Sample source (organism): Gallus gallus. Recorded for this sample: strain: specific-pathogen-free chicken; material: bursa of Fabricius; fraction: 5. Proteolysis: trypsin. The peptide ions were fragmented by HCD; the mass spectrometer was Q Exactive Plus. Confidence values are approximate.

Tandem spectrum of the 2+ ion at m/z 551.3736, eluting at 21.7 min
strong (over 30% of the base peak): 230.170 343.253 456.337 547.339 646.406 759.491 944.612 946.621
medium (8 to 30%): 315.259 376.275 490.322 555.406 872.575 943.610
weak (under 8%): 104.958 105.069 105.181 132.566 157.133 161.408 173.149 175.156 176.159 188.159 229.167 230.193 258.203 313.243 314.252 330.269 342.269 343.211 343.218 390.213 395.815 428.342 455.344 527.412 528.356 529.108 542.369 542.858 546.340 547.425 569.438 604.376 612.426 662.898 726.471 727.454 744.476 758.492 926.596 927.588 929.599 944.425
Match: [TMT6plex]-LLAAGAK[TMT6plex] (confidence 0.60)
Measured neutral mass: 1100.733 Da
Ions assigned:
230.17: tag ion
343.25: b1
456.34: b2
646.41: y5
759.49: y6
315.26: a1
376.28: y1
428.34: a2
726.47: b6
542.86: precursor-NH3²⁺
542.37: precursor-H2O²⁺